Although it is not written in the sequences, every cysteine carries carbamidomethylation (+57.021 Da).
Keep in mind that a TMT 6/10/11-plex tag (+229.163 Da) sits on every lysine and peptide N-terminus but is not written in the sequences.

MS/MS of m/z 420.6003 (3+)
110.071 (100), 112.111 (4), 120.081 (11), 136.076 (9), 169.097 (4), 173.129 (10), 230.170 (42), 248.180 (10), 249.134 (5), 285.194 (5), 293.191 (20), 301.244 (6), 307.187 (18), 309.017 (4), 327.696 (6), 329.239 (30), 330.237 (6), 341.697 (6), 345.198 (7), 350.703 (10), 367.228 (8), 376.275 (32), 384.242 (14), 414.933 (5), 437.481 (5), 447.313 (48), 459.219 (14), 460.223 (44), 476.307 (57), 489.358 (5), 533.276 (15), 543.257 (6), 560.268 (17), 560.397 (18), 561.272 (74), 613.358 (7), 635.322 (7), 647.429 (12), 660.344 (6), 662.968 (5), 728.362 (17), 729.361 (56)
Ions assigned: Imm-H 110.07; Imm-F 120.08; tag ion 230.17; a1 301.24; b3^2 307.19; b1 329.24; b4-H2O^2 341.70; b4^2 350.70; y1 376.28; y2 447.31; b2 476.31; y3 560.40; y4 647.43
Sequences that fit:
1) VFHSLAK [99%]
Formula: C54[13C]8H100N12[15N]2O13; Share of listed intensity explained: 50%; Source protein: Cholesteryl ester transfer protein (CETP, P11597); Protein positions: 286-292; Species: Homo sapiens; Order not fixed by the main ion series: none

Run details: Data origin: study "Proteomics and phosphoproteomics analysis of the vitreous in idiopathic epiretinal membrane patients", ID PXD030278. Organism of origin: Homo sapiens. Sample conditions: material: vitreous humor. The proteins were cleaved with trypsin. The spectra come from Orbitrap Exploris 480, and fragmentation was by HCD.